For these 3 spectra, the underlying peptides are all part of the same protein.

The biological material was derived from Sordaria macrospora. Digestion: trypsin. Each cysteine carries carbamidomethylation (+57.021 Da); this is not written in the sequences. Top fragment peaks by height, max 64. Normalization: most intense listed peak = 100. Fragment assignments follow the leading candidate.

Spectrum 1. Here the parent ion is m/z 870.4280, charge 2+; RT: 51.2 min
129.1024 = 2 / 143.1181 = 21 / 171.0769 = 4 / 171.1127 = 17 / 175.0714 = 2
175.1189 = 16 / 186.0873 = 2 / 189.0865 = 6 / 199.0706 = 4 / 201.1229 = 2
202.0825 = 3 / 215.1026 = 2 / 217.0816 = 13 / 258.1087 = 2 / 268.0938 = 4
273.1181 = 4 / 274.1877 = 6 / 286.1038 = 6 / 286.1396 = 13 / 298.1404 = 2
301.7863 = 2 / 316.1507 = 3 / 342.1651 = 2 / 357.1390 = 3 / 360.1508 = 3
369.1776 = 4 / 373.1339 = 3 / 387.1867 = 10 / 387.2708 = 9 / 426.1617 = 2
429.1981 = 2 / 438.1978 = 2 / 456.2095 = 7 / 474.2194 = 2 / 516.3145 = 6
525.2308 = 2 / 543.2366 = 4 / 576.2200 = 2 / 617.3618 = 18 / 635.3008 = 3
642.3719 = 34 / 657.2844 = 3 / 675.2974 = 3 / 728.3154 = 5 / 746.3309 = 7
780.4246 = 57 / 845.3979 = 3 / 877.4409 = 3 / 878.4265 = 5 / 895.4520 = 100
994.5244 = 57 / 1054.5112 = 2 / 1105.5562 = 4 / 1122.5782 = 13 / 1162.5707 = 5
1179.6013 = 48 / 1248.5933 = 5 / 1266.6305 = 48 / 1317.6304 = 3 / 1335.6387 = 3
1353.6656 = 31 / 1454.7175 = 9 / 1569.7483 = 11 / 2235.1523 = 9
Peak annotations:
143.1181  a2
171.0769  internal TS-H2O
171.1127  b2
175.0714  internal SS
175.1189  y1
186.0873  internal GQ
189.0865  internal TS
199.0706  internal DT-H2O
215.1026  internal VD
217.0816  internal DT
273.1181  internal SGQ
274.1877  y2
286.1396  b3
298.1404  internal VDT-H2O
316.1507  internal VDT
360.1508  internal SSGQ
369.1776  b4-H2O
387.1867  b4
387.2708  y3
456.2095  b5-H2O
474.2194  b5
516.3145  y4
543.2366  b6-H2O
617.3618  y5
728.3154  b8-H2O
746.3309  b8
780.4246  y6
845.3979  b9
877.4409  y7-H2O
878.4265  y7-NH3
895.4520  y7
994.5244  y8
1105.5562  y9-NH3
1122.5782  y9
1162.5707  y10-NH3
1179.6013  y10
1266.6305  y11
1353.6656  y12
1454.7175  y13
1569.7483  y14
Best hit: AVDTSSGQVN(deam)YTELVR (0.99)

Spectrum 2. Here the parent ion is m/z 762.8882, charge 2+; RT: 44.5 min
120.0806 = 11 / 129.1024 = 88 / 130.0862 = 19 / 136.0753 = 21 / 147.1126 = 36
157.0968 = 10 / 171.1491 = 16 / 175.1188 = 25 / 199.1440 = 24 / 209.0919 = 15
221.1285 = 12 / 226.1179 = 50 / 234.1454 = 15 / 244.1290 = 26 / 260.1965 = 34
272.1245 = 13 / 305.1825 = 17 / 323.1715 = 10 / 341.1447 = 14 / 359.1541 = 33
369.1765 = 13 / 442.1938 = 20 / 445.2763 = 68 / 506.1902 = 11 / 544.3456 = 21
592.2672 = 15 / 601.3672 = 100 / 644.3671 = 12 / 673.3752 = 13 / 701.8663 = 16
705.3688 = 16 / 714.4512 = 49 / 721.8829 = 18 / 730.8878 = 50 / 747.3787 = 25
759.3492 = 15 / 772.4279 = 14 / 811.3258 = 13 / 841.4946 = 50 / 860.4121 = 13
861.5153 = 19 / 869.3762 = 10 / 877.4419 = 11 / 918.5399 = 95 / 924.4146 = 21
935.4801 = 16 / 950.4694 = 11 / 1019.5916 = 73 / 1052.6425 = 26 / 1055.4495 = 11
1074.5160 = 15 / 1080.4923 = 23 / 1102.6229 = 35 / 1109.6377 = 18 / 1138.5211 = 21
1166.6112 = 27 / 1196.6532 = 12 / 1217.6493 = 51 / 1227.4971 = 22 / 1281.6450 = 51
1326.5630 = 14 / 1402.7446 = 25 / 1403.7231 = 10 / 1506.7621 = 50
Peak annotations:
120.0806  Imm-F
129.1024  y1-H2O
130.0862  y1-NH3
147.1126  y1
157.0968  internal GV
226.1179  b2-H2O
244.1290  b2
260.1965  y2
341.1447  b3-H2O
359.1541  b3
442.1938  b4-CH4SO
445.2763  y4
506.1902  b4
544.3456  y5
601.3672  y6
673.3752  y13-CH4SO 2+
705.3688  y13 2+
714.4512  y7
730.8878  precursor-CH4SO 2+
811.3258  b7
860.4121  b8-CH4SO
861.5153  y8
918.5399  y9
924.4146  b8
1019.5916  y10
1080.4923  b10
1102.6229  y11-CH4SO
1166.6112  y11
1217.6493  y12-CH4SO
1281.6450  y12
Best hit: DKDM(ox)TGFIGVGQLK (0.99)

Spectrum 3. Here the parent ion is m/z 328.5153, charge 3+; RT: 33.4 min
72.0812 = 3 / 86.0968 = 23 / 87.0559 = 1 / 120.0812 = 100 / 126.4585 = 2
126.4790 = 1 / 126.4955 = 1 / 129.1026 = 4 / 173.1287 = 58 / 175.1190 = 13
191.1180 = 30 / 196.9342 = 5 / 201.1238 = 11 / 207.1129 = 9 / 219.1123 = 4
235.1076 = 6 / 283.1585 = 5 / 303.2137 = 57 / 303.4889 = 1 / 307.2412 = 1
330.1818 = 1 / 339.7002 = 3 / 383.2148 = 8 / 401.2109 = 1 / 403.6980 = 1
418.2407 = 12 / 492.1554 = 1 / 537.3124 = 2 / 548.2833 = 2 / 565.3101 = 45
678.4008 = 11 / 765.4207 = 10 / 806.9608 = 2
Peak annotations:
86.0968  Imm-L/I
120.0812  Imm-F
173.1287  internal SL-CO
175.1190  y1
191.1180  a2
201.1238  internal SL
207.1129  internal FS-CO
219.1123  b2
235.1076  internal FS
283.1585  y4 2+
303.2137  y2
339.7002  y5 2+
383.2148  y6 2+
418.2407  y3
548.2833  b5-H2O
565.3101  y4
765.4207  y6
Best hit: AFSLFDKR (0.99)

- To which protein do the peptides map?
  Calmodulin (SMACR_04743, A0A8S9A6H6).

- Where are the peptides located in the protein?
  AFSLFDKR (9-16), DKDMTGFIGVGQLK (85-98), AVDTSSGQVNYTELVR (119-134).

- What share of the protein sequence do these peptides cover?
  Out of 139 residues, 38; that is 27%.